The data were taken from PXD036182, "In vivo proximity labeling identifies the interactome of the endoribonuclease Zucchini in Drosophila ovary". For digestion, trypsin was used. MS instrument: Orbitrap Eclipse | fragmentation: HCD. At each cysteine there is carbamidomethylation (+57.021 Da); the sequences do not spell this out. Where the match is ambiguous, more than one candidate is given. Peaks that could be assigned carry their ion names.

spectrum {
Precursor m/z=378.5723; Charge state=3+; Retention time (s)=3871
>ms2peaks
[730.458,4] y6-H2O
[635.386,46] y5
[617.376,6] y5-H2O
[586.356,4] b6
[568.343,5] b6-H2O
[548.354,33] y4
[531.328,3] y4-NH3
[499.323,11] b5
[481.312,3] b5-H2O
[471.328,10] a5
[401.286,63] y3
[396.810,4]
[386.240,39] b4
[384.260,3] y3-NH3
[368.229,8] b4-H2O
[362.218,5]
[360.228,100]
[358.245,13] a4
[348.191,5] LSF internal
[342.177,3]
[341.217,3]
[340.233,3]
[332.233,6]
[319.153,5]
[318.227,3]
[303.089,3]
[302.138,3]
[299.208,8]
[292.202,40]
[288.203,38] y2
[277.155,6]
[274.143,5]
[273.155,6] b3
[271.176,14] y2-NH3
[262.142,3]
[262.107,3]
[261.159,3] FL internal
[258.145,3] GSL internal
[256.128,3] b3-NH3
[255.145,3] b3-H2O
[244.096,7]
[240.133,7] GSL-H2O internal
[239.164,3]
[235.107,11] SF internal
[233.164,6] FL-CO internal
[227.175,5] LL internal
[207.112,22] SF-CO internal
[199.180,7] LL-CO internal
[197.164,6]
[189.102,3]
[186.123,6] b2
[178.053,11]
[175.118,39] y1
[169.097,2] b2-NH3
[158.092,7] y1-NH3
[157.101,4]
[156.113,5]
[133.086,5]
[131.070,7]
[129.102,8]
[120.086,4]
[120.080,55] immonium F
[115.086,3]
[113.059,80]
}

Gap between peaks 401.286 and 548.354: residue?
Delta = 147.068; match: phenylalanine (F) (residue mass 147.068).

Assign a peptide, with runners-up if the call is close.
1) KGSLLSFLLR - 0.99